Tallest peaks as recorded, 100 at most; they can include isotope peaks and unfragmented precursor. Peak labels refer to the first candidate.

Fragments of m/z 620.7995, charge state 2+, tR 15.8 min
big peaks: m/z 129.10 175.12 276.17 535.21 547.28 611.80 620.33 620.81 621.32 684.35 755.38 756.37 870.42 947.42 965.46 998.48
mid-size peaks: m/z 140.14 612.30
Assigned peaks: 175.12 -> y1 | 276.17 -> y2 | 547.28 -> y5 | 684.35 -> y6 | 755.38 -> y7 | 870.42 -> y8 | 947.42 -> b10-H2O | 611.80 -> p-H2O(2+) | 620.81 -> p(2+) | 612.30 -> p-H2O(2+) M+1
Possible sequences:
- EAGIDAHGVDTR (0.99)
Mods: none
Calculated monoisotopic mass: 1239.5844 Da
Error: +0.1 ppm
Explained intensity: 61%
Cleavages seen: 6 of 11
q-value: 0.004
Measured neutral mass: 1239.584 Da
Stretches of unproven order: E1-I4, G8-D10

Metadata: Protein digestion was performed with trypsin. Spectra were acquired by HCD fragmentation; the instrument was LTQ Orbitrap Elite.